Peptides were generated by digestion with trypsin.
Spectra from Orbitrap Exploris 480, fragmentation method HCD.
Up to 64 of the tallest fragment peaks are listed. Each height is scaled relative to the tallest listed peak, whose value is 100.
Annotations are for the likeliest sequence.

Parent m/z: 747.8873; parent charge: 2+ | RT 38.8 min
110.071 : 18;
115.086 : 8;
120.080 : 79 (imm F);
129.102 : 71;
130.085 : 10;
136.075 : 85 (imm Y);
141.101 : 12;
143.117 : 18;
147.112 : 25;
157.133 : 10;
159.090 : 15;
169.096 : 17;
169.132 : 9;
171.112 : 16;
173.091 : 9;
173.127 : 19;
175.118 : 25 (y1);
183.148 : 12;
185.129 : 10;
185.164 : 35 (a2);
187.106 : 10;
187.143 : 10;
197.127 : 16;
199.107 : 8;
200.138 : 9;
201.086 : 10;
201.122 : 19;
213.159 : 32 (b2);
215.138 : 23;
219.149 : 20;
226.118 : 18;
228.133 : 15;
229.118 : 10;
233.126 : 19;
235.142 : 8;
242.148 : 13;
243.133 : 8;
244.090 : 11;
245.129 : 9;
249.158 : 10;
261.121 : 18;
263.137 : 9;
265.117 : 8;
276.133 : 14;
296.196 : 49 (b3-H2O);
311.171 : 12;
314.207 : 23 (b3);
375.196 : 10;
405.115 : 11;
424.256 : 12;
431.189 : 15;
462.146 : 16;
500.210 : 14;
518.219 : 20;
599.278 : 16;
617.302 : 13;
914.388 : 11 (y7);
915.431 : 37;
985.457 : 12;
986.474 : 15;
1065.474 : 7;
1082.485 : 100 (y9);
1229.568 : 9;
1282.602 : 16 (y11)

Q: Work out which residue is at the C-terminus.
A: Arginine (R)

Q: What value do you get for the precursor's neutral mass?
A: It comes to 1493.760 Da, via (m/z − 1.00728) × 2.

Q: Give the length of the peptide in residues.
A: The peptide has 13 residues.

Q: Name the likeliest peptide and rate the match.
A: VITVPAYFDDAQR [almost certain]

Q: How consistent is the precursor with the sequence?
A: The mass error is +5.8 ppm, as the calculated m/z is 747.8830.

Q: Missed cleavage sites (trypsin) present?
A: None.

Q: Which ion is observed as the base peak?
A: The signal at m/z 1082.485 is annotated y9: the last 9 residues (PAYFDDAQR), charge 1+.

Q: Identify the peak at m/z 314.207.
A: m/z 314.207 is b3: the first 3 residues (VIT), charge 1+.